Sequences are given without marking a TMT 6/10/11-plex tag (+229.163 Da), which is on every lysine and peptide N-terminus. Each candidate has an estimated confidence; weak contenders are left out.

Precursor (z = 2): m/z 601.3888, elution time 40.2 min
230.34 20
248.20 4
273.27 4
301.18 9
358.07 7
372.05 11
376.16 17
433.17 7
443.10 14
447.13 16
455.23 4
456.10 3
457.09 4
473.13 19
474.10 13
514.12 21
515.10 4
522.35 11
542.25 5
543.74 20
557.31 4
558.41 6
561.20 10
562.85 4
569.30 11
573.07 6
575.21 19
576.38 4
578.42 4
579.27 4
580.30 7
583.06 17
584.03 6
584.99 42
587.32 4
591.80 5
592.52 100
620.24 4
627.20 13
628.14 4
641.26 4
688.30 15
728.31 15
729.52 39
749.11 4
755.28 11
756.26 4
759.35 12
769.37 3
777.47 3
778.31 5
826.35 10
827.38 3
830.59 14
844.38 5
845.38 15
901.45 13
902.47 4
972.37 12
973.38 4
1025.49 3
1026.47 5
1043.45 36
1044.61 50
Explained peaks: y1 +K (376.16) | y2 +A (447.13) | y3 +Q (575.21) | y4 +L (688.30) | y5 +A (759.35) | y7 +AA (901.45) | b1 +A (301.18) | b2 +A (372.05) | b3 +A (443.10) | b4 +A (514.12) | b5 +L (627.20) | b6 +Q (755.28) | b7 +A (826.35) | y1-H2O (358.07) | p-H2O^2 (592.52) | b4 M+1 (515.10) | y3 M+1 (576.38) | b5 M+1 (628.14) | b6 M+1 (756.26) | b7 M+1 (827.38) | y7 M+1 (902.47)
ID: AAAALQAK (very high)
PTMs: only the fixed ones
Theoretical neutral mass: 1200.7596 Da
Backbone bonds with an ion: 7 of 7
Protein: Large ribosomal subunit protein uL4 (RPL4, P36578)
Organism: Homo sapiens
Specificity: one end was not made by the enzyme

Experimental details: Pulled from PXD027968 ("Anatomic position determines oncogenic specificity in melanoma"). The specimen is from Homo sapiens. The study asks why CRKL amplification drives acral melanoma and identifies CRKL interaction partners by immunoprecipitation mass spectrometry. A melanoma cell line overexpressing V5-tagged CRKL was compared with one overexpressing untagged CRKL, with anti-V5 pull-downs in replicates combined into one TMT11-plex set. The sample: strain: WM3918; material: melanoma cells; genotype: CRKL overexpression; extract: anti-V5 immunoprecipitation; multiplexed groups: V5-tagged CRKL bait (6 replicates) and untagged CRKL control (5 replicates). The proteins had been digested by trypsin. The instrument was Orbitrap Fusion Lumos, and the fragmentation method was CID. Fragment tolerance: 0.5 m/z.